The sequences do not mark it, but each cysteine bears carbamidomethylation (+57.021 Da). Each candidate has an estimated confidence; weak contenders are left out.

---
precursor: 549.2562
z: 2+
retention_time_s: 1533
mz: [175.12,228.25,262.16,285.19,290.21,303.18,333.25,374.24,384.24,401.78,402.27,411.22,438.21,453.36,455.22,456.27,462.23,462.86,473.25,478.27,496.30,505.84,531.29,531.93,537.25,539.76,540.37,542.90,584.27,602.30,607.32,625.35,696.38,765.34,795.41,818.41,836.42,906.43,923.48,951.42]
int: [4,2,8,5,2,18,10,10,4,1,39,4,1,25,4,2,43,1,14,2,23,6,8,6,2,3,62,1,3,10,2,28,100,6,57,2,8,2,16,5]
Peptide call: SSQVAEYADK
How sure: confident, 99%
Also possible: none found
Modified residues: none | Monoisotopic mass: 1096.5037 Da | Precursor error: -5.3 ppm | Source protein: Succinate--CoA ligase [ADP-forming] subunit beta, mitochondrial (AB1Y20_012621, A0AB34IL53) | Position in protein: 90-99
Fragment matches: 262.16 (y2 +DK); 333.25 (y3 +A); 496.30 (y4 +Y); 625.35 (y5 +E); 696.38 (y6 +A); 795.41 (y7 +V); 923.48 (y8 +Q); 462.23 (y8²⁺); 505.84 (y9²⁺ +S); 175.12 (b2 +SS); 303.18 (b3 +Q); 402.27 (b4 +V); 473.25 (b5 +A); 602.30 (b6 +E); 765.34 (b7 +Y); 836.42 (b8 +A); 951.42 (b9 +D); 478.27 (y4-H2O); 607.32 (y5-H2O); 906.43 (y8-NH3); 453.36 (y8-H2O²⁺); 285.19 (b3-H2O); 384.24 (b4-H2O); 455.22 (b5-H2O); 584.27 (b6-H2O); 818.41 (b8-H2O); 374.24 (a4); 540.37 (p-H2O²⁺)

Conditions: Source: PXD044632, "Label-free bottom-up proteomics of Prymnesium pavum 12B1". The sample was taken from Prymnesium parvum. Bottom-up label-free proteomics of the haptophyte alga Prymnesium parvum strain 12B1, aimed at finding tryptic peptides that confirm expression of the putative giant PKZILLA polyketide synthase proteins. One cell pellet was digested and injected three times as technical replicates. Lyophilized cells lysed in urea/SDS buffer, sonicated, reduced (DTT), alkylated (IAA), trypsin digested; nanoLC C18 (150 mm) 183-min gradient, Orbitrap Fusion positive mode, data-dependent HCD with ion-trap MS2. Recorded for this sample: strain: 12B1; material: lyophilized cell pellet; extract: tryptic peptides (urea/SDS lysate). Enzymatic digestion was performed using trypsin. Instrument used: Orbitrap Fusion. Fragmentation used: CID. Expect fragment mass errors of up to 0.5 m/z.